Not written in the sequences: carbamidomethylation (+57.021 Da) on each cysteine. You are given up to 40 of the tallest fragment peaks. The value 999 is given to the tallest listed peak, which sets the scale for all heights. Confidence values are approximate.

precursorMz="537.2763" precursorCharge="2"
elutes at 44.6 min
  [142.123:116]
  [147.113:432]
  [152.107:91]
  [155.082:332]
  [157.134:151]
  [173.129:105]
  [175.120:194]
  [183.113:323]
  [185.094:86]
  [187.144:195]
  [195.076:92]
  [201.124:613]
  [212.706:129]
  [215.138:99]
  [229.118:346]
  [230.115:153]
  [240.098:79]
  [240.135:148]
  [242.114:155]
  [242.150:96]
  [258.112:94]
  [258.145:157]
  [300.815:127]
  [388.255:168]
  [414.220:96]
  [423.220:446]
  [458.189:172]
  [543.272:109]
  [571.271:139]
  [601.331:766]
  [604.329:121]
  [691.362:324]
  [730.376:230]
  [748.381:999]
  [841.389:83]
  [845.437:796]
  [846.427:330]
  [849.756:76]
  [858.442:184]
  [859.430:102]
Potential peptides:
* LDPGSSELQK	very strong
Mods: none | Elemental formula: C45H76N12O18 | Theoretical neutral mass: 1072.5401 Da | Share of listed intensity explained: 59% | Cleavages seen: 6 of 9 | From protein: Fatty acid synthase (Fasn, P12785) | Residues: 1479-1488 | Taxon: Rattus norvegicus
What each peak is:
748.381 y7
845.437 y8
201.124 a2
423.220 y8^2+
147.113 y1
229.118 b2
155.082 internal PG
691.362 y6
730.376 y7-18
458.189 internal PGSSE
388.255 y3
258.145 y2-17
242.114 internal PGS
571.271 internal PGSSEL
604.329 y5
414.220 y8-18^2+
242.150 internal LQ

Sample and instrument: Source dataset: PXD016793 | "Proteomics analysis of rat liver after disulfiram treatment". Origin (species): Rattus norvegicus. Experimental condition: strain: Sprague-Dawley; material: liver; treatment: none (standard diet alone); dose: 0 mg/kg body weight; medium: standard diet; time: 12 weeks. Proteins were digested with trypsin. Precursors were fragmented using HCD; instrument: Q Exactive.